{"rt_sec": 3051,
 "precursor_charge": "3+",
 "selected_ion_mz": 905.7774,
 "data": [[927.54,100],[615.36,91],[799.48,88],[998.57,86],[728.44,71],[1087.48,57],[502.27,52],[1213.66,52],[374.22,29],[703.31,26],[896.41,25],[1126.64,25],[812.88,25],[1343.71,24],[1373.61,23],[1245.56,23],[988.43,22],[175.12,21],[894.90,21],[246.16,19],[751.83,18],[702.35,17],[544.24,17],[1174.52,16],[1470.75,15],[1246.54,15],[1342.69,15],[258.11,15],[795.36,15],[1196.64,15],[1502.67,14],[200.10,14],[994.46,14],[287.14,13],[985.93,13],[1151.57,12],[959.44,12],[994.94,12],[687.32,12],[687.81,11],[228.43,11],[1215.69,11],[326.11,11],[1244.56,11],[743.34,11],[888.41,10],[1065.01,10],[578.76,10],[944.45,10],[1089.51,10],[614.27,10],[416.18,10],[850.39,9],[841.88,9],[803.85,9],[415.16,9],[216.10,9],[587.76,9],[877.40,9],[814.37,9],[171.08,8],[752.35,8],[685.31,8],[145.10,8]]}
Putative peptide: GGGGDAGSKGP[Oxidation]MVSAQESQAQAILQQAR (prob. 0.55); else GGGGDAGSKGPM[Oxidation]VSAQESQAQAILQQAR (prob. 0.40)
From protein: Collagen alpha-1(V) chain (Col5a1, Q9JI03); Protein positions: 529-556; Measured neutral mass: 2714.310 Da
Assignments under the best match: {"y1": 175.12, "y2": 246.16, "y3": 374.22, "y4": 502.27, "y5": 615.36, "y6": 728.44, "y7": 799.48, "y8": 927.54, "y9": 998.57, "y10": 1126.64, "y11": 1213.66, "y12": 1342.69, "y13": 1470.75, "b6": 415.16, "b12": 988.43, "b13": 1087.48, "b13++": 544.24, "b14": 1174.52, "b14++": 587.76, "b15": 1245.56, "b16": 1373.61, "b16++": 687.32, "b17": 1502.67, "b17++": 751.83, "b18++": 795.36, "b20++": 894.90, "y11-NH3": 1196.64, "b5-H2O": 326.11, "b14-H2O++": 578.76, "b15-H2O++": 614.27, "b22-NH3++": 985.93, "internal GP[Oxidation]": 171.08, "internal AQ": 200.10, "internal SQ": 216.10, "internal QE": 258.11, "internal SAQ": 287.14, "internal SAQE": 416.18}

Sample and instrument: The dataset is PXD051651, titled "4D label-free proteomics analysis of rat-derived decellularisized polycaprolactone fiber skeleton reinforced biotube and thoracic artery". Sample origin: Rattus norvegicus. Sample details: material: decellularized polycaprolactone fiber reinforced biotube. The digesting enzyme was trypsin. Acquired on Orbitrap Fusion with HCD.